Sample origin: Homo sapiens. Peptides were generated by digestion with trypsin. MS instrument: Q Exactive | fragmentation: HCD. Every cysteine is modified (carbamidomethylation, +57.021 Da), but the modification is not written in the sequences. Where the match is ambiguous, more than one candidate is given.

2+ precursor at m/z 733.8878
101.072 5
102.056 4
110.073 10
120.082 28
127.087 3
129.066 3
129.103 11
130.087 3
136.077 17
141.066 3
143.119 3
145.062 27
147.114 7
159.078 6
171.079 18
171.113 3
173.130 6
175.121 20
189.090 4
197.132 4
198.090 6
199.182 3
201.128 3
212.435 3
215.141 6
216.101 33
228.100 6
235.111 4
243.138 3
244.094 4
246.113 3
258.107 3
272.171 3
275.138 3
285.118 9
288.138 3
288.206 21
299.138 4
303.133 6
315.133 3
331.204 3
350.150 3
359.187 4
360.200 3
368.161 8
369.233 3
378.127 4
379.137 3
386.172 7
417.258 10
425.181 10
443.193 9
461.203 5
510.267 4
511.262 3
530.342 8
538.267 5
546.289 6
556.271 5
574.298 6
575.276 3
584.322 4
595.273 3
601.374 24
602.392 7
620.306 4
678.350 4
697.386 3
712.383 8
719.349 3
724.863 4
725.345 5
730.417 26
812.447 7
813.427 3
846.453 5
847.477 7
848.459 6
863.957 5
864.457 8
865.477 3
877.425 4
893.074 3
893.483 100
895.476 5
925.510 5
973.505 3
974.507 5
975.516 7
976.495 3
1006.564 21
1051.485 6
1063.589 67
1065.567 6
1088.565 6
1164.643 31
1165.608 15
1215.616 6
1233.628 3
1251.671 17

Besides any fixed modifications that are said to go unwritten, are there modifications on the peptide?
No.

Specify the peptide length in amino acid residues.
The peptide has 14 residues.

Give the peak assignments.
y1 175.121, y2 288.206, y5 601.374, y6 730.417, y7 893.483, y8 1006.564, y9 1063.589, y10 1164.643, y11 1251.671, b2 145.062, b3 216.101, b4 303.133, b6 461.203, b3-H2O 198.090, b5-H2O 386.172, b6-H2O 443.193, b8-H2O 719.349, a4 275.138, int. GA-CO 101.072, int. GA 129.066, int. AS-H2O 141.066, int. AS 159.078, int. ST-H2O 171.079, int. ST 189.090, int. LE-CO 215.141, int. STG-H2O 228.100, int. LE 243.138, int. STG 246.113, imm(E) 102.056, imm(Y) 136.077

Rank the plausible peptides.
SGASTGIYEALELR
Confidence: 99%

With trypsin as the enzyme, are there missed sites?
The peptide contains none.

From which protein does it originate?
Gamma-enolase (ENO2, P09104), residues 37 to 50; it is shared, with other genes numbering 2.

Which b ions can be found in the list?
b2, b3, b4 and b6.

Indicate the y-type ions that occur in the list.
y1, y2, y5, y6, y7, y8, y9, y10 and y11.